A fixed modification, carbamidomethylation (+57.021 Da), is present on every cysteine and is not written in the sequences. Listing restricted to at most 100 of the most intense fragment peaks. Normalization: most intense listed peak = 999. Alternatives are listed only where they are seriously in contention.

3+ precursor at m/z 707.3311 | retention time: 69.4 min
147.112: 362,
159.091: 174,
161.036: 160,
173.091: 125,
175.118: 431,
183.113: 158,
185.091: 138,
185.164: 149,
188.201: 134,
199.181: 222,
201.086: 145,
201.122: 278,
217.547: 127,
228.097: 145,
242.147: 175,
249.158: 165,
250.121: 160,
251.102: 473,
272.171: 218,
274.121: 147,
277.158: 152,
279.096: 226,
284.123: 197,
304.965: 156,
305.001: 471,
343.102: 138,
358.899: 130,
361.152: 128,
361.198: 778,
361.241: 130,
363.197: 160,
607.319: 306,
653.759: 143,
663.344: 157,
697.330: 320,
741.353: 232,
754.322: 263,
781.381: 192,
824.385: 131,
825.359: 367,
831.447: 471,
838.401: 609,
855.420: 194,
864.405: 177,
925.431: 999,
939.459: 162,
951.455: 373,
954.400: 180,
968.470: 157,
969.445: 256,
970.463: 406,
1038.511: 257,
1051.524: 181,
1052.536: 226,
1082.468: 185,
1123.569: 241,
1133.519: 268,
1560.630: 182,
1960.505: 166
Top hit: CPYGLYAEQLSGSSFTSPR
Probability correct: 99%
Modifications: only the fixed ones
Calculated monoisotopic mass: 2118.9681 Da
Error: +1.6 ppm
Matched intensity: 28%
Bond coverage: 10 of 18
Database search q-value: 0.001
Order not shown by the fragments: C1-Y6, F15-S17
Peak identities: 175.118: y1; 272.171: y2; 607.319: y5; 781.381: y7; 838.401: y8; 925.431: y9; 1038.511: y10; 754.322: b6; 825.359: b7; 954.400: b8; 1082.468: b9

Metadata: The digestion used trypsin. Recorded with HCD fragmentation (instrument: Q Exactive HF-X).